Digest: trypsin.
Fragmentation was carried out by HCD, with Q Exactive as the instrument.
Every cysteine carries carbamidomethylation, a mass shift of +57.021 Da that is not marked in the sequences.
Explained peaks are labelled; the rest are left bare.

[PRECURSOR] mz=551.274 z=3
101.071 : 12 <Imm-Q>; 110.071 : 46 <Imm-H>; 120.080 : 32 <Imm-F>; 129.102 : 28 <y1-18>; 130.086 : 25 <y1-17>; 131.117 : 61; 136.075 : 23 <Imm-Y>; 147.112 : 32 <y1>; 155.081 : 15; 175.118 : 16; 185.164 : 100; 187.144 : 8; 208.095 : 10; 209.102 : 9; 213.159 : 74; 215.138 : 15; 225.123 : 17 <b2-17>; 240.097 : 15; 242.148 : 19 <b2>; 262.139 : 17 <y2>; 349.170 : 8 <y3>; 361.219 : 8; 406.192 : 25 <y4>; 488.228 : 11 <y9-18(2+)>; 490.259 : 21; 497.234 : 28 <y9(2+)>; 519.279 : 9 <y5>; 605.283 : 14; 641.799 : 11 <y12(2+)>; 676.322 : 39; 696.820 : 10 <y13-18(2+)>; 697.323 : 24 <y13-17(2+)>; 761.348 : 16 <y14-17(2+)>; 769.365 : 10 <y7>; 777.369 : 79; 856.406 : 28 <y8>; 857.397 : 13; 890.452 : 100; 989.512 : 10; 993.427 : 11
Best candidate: LQQAFAHSSYLGSDK
Match confidence: 99%
Theoretical neutral mass: 1650.8002 Da; Share of listed intensity explained: 41%; Backbone bonds with an ion: 10 of 14; Stretches of unproven order: L1-Q2, A4-A6, S9-Y10
Looks chimeric with: IVITADESVR, charge 2, m/z 551.81; its peaks: y1 175.118, b2 213.159, y3 361.219, y4 490.259, y5 605.283, y6 676.322, y7 777.369, y8 890.452